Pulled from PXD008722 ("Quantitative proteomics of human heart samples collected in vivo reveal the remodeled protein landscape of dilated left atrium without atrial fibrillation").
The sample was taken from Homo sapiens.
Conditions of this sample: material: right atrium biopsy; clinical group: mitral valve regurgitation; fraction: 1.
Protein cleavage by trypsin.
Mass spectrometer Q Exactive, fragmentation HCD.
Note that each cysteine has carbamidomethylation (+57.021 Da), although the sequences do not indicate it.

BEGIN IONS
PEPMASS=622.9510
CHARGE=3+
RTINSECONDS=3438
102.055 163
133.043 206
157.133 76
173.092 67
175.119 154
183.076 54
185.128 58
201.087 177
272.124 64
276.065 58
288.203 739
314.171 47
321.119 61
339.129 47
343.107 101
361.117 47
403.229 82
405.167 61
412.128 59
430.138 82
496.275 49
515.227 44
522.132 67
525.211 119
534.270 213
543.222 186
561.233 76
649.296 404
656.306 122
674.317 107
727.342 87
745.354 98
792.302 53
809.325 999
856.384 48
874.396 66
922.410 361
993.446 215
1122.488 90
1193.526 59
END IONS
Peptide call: EACSILAEALCDMDIR
Certainty: very high, 99%
Alternatives: none close
Modified residues: only the fixed ones
Formula: C75H127N21O28S3
Precursor mass error: -0.5 ppm
Bond coverage: 13 of 15
Source protein: Protein phosphatase 1 regulatory subunit 12B (PPP1R12B, O60237)
Position in protein: 264-279
Taxon: Homo sapiens
Peaks accounted for: y1 (175.119), y2 (288.203), y3 (403.229), y4 (534.270), y5 (649.296), y6 (809.325), y6^2+ (405.167), y7 (922.410), y8 (993.446), y9 (1122.488), y10 (1193.526), b2 (201.087), b3 (361.117), b5 (561.233), b6 (674.317), b7 (745.354), b8 (874.396), y6-NH3 (792.302), b2-H2O (183.076), b3-H2O (343.107), b4-H2O (430.138), b5-H2O (543.222), b6-H2O (656.306), b7-H2O (727.342), b8-H2O (856.384), a1 (102.055), a2 (173.092), int LA-CO (157.133), int LA (185.128), int AEA (272.124), int CD (276.065), int LAE (314.171), int CDMD (522.132), imm C(cam) (133.043)